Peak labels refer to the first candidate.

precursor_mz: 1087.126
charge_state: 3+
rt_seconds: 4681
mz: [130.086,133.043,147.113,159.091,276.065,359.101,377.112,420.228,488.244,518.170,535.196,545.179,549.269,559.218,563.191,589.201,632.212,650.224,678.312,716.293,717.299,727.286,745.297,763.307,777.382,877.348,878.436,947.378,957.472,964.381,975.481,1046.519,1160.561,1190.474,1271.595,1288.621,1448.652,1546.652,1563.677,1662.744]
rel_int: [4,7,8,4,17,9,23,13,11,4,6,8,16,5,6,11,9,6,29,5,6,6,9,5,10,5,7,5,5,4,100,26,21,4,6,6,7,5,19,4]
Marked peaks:
ion	m/z
y1	147.11
y3	420.23
y4	549.27
y5	678.31
y6	777.38
y7	878.44
y8	975.48
y8(2+)	488.24
y9	1046.52
y10	1160.56
y11	1288.62
y12	1448.65
y13	1563.68
y14	1662.74
b2	276.07
b3	377.11
b4	563.19
b5	650.22
b6	763.31
b7	877.35
b8	964.38
y1-NH3	130.09
y8-H2O	957.47
y11-NH3	1271.60
y13-NH3	1546.65
b3-H2O	359.10
b4-H2O	545.18
b5-H2O	632.21
b6-H2O	745.30
a1	133.04
a4	535.20
int PTVEEC[Carbamidomethyl]	716.29
immonium W	159.09
Leading candidate: C[Carbamidomethyl]DTWSINSMGADGTTVDC[Carbamidomethyl]QNAPTVEEC[Carbamidomethyl]LK
Match confidence: 0.99
Mods: carbamidomethylation on C1, carbamidomethylation on C18 and carbamidomethylation on C27; Calculated mass: 3258.3574 Da; Matched intensity: 91%; Backbone bonds with an ion: 20 of 28; Observed mass: 3258.356 Da; Order not shown by the fragments: C1-D2, M9-T15, C27-L28

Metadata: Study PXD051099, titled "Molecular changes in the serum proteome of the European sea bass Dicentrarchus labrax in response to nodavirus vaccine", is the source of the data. The biological material was derived from Dicentrarchus labrax. Recorded for this sample: material: blood serum. The digestion used trypsin. The instrument used was Orbitrap Exploris 480.